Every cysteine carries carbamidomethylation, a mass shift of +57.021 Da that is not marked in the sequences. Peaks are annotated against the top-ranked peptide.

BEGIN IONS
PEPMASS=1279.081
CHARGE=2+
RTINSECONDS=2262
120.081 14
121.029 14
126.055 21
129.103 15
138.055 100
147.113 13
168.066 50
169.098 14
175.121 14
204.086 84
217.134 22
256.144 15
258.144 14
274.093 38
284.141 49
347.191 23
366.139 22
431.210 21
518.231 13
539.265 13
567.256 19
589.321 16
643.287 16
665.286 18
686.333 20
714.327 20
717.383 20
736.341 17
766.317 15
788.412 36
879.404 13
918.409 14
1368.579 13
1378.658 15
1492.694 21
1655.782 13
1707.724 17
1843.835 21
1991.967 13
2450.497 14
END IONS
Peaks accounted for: 788.412 = y7, 347.191 = y3, 1492.694 = y13, 1843.835 = y16, 431.210 = internal PWF, 686.333 = a6, 717.383 = y6, 714.327 = b6, 567.256 = b5, 589.321 = y5, 643.287 = internal PDPWF, 129.103 = y1-H2O, 169.098 = b2, 258.144 = y2-H2O, 120.081 = immonium F, 539.265 = a5, 1655.782 = y14, 1368.579 = b12, 147.113 = y1
Match: APDPWFSTYDSTCQIAQEIAEK (confidence 0.99)
Molecular formula: C113H165N27O39S | Matched intensity: 37% | Backbone bonds with an ion: 11 of 21 | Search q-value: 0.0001 | Protein's organism: Homo sapiens | Order taken from the database: A1-P2, D3-W5, S7-T8, D10-T12, C13-I15, E18-I19, A20-E21

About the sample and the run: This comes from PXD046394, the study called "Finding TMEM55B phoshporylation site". The sample originates from Homo sapiens. Experimental condition: strain: U2OS; material: cells; genotype: TMEM55B wild type-GFP expression (adenovirus); extract: GFP pull-down, gel band, chymotrypsin digest. Fragmentation: HCD; instrument: Orbitrap Fusion Lumos.